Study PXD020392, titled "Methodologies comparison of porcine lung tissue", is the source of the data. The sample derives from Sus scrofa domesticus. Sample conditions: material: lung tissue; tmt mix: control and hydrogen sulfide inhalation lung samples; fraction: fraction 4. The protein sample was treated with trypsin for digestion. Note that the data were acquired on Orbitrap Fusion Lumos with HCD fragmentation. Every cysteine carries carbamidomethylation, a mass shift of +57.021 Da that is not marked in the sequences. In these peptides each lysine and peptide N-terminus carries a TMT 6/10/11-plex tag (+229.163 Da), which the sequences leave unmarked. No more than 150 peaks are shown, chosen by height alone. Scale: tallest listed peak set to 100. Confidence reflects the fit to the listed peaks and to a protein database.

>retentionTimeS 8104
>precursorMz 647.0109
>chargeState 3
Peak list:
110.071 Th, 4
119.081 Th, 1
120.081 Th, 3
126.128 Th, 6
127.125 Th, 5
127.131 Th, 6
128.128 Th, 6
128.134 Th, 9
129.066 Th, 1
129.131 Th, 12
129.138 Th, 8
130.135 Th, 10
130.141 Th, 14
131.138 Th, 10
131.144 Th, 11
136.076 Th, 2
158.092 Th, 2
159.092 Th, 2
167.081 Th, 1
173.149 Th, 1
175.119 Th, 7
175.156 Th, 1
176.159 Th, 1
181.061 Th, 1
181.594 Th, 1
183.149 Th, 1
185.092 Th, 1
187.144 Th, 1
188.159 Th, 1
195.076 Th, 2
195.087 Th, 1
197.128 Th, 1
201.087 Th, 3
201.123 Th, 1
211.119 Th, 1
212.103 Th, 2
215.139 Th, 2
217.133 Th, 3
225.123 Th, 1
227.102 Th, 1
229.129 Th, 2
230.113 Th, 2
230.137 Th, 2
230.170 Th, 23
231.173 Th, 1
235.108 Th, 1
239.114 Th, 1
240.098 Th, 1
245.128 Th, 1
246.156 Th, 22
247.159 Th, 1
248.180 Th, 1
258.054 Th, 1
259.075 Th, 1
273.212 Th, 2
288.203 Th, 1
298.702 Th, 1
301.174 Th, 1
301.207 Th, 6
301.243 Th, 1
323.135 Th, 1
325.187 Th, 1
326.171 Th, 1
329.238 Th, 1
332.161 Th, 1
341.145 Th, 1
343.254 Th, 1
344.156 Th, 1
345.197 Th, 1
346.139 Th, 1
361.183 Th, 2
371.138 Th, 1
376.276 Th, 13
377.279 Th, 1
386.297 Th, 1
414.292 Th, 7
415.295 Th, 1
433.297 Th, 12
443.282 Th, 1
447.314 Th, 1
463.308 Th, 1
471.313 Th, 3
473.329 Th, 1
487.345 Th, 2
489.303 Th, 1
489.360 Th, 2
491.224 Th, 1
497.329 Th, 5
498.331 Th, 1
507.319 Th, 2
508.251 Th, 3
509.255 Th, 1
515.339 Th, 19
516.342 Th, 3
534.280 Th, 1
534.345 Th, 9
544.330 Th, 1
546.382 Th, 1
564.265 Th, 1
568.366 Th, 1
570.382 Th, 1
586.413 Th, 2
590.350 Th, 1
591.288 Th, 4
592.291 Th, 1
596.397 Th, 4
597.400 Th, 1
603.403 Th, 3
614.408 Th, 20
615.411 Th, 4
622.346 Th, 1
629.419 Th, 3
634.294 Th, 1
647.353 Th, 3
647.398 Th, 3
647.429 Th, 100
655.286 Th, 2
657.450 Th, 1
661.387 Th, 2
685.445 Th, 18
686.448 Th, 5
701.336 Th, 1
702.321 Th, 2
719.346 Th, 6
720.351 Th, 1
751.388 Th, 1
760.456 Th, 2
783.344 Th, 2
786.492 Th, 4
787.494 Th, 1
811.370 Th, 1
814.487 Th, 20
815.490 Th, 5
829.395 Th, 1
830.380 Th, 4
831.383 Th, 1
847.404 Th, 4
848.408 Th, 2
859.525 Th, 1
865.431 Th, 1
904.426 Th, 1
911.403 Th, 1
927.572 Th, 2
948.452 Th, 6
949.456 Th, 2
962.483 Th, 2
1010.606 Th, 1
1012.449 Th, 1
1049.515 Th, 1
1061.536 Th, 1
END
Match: ALTVAELTQQM(ox)FDAR (near certain, 99%)
Chemical formula: C81[13C]4H140N21[15N]O27S
Share of listed intensity explained: 60%
Backbone bonds with an ion: 14 of 14
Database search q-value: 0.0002
Species: Sus scrofa
Ion assignments:
| m/z | ion |
|---|---|
| 120.081 | imm. F |
| 126.128 | tag reporter |
| 127.125 | tag reporter |
| 127.131 | tag reporter |
| 128.128 | tag reporter |
| 128.134 | tag reporter |
| 129.131 | tag reporter |
| 129.138 | tag reporter |
| 130.135 | tag reporter |
| 130.141 | tag reporter |
| 131.138 | tag reporter |
| 131.144 | tag reporter |
| 158.092 | y1-NH3 |
| 175.119 | y1 |
| 187.144 | int(LT-CO) |
| 197.128 | int(LT-H2O) |
| 201.087 | int(AE) |
| 201.123 | int(TV) |
| 212.103 | int(TQ-H2O) |
| 215.139 | int(LT) |
| 229.129 | y2-NH3 |
| 230.113 | int(TQ) |
| 230.170 | intact tag |
| 231.173 | intact tag 13C |
| 246.156 | y2 |
| 247.159 | y2 13C |
| 273.212 | a1 |
| 301.207 | b1 |
| 344.156 | y3-NH3 |
| 361.183 | y3 |
| 386.297 | a2 |
| 414.292 | b2 |
| 415.295 | b2 13C |
| 487.345 | a3 |
| 491.224 | y4-NH3 |
| 497.329 | b3-H2O |
| 498.331 | b3-H2O 13C |
| 508.251 | y4 |
| 509.255 | y4 13C |
| 515.339 | b3 |
| 516.342 | b3 13C |
| 586.413 | a4 |
| 591.288 | y5-CH4SO |
| 592.291 | y5-CH4SO 13C |
| 596.397 | b4-H2O |
| 597.400 | b4-H2O 13C |
| 614.408 | b4 |
| 615.411 | b4 13C |
| 655.286 | y5 |
| 657.450 | a5 |
| 685.445 | b5 |
| 686.448 | b5 13C |
| 719.346 | y6-CH4SO |
| 720.351 | y6-CH4SO 13C |
| 783.344 | y6 |
| 786.492 | a6 |
| 787.494 | a6 13C |
| 814.487 | b6 |
| 815.490 | b6 13C |
| 847.404 | y7-CH4SO |
| 848.408 | y7-CH4SO 13C |
| 911.403 | y7 |
| 927.572 | b7 |
| 948.452 | y8-CH4SO |
| 949.456 | y8-CH4SO 13C |
| 1010.606 | b8-H2O |
| 1012.449 | y8 |
| 1061.536 | y9-CH4SO |